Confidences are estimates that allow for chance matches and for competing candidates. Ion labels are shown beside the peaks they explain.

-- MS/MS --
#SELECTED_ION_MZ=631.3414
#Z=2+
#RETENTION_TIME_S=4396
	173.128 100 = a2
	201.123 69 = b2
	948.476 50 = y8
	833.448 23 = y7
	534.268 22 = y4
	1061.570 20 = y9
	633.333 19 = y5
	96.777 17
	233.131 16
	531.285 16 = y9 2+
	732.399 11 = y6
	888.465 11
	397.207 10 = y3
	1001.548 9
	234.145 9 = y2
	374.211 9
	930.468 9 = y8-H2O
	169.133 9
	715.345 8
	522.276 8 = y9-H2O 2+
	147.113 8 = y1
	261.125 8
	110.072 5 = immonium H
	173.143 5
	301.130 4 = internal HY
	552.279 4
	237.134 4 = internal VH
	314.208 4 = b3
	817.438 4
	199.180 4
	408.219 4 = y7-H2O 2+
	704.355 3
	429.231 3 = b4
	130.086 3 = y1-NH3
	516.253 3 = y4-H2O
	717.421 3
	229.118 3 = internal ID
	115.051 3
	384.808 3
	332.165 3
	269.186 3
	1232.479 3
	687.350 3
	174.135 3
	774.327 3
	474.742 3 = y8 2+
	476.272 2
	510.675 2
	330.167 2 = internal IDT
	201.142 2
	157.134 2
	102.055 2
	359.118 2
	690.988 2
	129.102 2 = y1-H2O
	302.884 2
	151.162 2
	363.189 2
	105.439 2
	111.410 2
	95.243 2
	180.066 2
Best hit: SLIDTVVHYSK
Confidence in the match: high
PTMs: none; Elemental formula: C57H92N14O18; Calculated monoisotopic mass: 1260.6714 Da; Precursor mass error: -2.5 ppm; Backbone bonds with an ion: 9 of 10; Taxon: Bacillus subtilis; Measured neutral mass: 1260.668 Da

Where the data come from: Species in the dataset: Escherichia coli and Bacillus subtilis subsp. subtilis 6051-HGW. Conditions of this sample: strain: ATCC 6051; material: cells; medium: Bacillus minimal medium with glucose; treatment: glucose-2-13C labeling; dose: 0% 13C2 glucose (natural abundance). The enzyme used for digestion was trypsin. MS instrument: Q Exactive Plus | fragmentation: HCD.